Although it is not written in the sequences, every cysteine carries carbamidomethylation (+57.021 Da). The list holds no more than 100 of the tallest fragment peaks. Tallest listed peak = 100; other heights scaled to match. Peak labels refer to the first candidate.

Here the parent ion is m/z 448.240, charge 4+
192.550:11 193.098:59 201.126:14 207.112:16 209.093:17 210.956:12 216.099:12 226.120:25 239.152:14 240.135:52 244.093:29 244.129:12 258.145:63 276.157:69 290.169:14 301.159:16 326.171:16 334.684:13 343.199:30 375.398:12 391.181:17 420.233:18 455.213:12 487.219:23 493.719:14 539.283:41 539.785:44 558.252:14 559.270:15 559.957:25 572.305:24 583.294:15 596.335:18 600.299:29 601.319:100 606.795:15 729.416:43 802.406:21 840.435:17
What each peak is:
  276.157 y2
  391.181 y3
  601.319 y5
  301.159 y5++
  729.416 y6
  539.283 y9++
  600.299 b5
  258.145 y2-H2O
  840.435 y7-NH3
  420.233 y7-H2O++
  201.126 a2
  572.305 a5
  216.099 NE-CO internal
  244.093 NE internal
  244.129 DK internal
  326.171 PLD internal
  455.213 PLDE internal
  539.785 y9++ M+1
Proposed peptide: IDKNEIGYQKPLDEK
Assignment confidence: very likely, 90%
Modified residues: none | Elemental formula: C79H128N20O27 | Monoisotopic mass: 1788.9258 Da | Share of listed intensity explained: 57% | Bonds covered: 6 of 14

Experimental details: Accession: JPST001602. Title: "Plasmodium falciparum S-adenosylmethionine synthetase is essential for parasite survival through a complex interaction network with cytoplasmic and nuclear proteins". Enzyme: trypsin. These are HCD spectra.